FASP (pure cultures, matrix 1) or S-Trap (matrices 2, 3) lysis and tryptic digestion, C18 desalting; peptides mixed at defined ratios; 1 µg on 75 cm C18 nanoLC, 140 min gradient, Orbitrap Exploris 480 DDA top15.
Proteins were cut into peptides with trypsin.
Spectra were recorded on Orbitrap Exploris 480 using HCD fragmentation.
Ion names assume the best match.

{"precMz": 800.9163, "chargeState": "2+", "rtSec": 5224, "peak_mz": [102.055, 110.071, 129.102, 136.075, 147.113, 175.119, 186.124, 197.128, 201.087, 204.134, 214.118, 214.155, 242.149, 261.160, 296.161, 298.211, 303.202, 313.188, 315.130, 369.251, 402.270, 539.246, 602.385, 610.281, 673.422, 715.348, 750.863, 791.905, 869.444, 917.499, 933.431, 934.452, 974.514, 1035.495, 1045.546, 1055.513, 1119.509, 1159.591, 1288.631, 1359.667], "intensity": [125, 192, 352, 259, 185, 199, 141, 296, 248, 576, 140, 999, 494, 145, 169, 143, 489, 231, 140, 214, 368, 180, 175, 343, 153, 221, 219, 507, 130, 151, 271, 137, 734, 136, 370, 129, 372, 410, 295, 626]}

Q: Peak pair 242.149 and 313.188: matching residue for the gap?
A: It works out to 71.039, which fits alanine (A) (residue mass 71.037).

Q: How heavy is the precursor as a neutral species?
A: Result 1599.818 Da; calc: (m/z − 1.00728) × 2.

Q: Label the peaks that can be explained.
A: 147.113: y1, 204.134: y2, 303.202: y3, 402.270: y4, 602.385: y6, 673.422: y7, 917.499: y9, 974.514: y10, 1045.546: y11, 1159.591: y12, 1288.631: y13, 1359.667: y14, 242.149: b2, 313.188: b3, 129.102: y1-H2O, 186.124: y2-H2O, 296.161: b3-NH3, 539.246: b5-NH3, 610.281: b6-NH3, 214.155: a2, 791.905: precursor-H2O++, 201.087: int. AE, 315.130: int. AEN, 369.251: int. IVVG, 102.055: imm E

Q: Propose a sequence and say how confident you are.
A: QIAENAGDEASIVVGK - secure, 99%

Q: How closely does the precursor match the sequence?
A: We calculate m/z 800.9125, so the error is +4.8 ppm.

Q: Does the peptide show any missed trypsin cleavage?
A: No.

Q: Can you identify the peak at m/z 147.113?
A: The annotation at m/z 147.113 is y1, which stands for the last residue (K), charge 1+.